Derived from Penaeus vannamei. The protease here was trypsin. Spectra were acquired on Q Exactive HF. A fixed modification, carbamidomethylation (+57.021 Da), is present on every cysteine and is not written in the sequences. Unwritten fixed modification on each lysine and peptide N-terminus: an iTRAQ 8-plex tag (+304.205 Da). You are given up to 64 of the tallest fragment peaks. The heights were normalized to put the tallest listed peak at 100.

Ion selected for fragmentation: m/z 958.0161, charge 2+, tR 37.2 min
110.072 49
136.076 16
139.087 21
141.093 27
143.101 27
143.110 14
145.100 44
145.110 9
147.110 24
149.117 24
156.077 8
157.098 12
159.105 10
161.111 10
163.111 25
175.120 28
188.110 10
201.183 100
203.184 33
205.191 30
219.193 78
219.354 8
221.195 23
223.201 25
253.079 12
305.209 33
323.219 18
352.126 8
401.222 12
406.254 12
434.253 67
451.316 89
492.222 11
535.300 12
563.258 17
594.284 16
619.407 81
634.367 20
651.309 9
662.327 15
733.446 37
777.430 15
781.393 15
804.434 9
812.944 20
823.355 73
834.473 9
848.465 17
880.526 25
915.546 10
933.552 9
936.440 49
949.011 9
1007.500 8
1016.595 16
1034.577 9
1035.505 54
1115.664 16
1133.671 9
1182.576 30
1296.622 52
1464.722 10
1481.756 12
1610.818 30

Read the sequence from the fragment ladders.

Precursor m/z 958.0161 at 2+ works out to 1914.018 Da neutral mass.

In the y series, reading runs from the C-terminus and begins at water plus a proton (19.018):
y1 451.316: +432.298 = K(+304.21)
y3 619.407: +168.091 = a gap consistent with A + P
y4 733.446: +114.039 = N
y5 880.526: +147.080 = F
How far from the last y ion to MH+? 1034.50 = a gap, not read here

b-ion ladder, read starting at the N-terminus, from a single proton (1.007):
b1 434.253: +433.246 = E with the terminal +304.21
b2 594.284: +160.031 = C(+57.02)
b3 651.309: +57.025 = G
b5 823.355: +172.046 = a gap consistent with D + G
b6 936.440: +113.085 = L/I
b7 1035.505: +99.065 = V
b8 1182.576: +147.071 = F
b9 1296.622: +114.046 = N
b11 1464.722: +168.100 = a gap consistent with A + P
What is left from the last b ion to MH+ less water: 432.29 = K(+304.21)

Partial sequence: ECG<gap 172.046>LVFN<gap 168.100>K. L = Leu or Ile.

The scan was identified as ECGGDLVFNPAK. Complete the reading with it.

172.046 Da is GD, whose residues add up to 172.048.
168.100 Da is PA, whose residues add up to 168.090.
Its calculated mass is 1914.013 Da, and the precursor gives 1914.018.

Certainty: 99%
Matched peaks: y1+ at 451.316; y3+ at 619.407; b5+ at 823.355; b1+ at 434.253; b7+ at 1035.505; b9+ at 1296.622; b6+ at 936.440; y4+ at 733.446; b8+ at 1182.576; y5+ at 880.526; b2+ at 594.284; a1+ at 406.254; y11+ at 1481.756; b11+ at 1464.722; prec-H2O++ at 949.011; b3+ at 651.309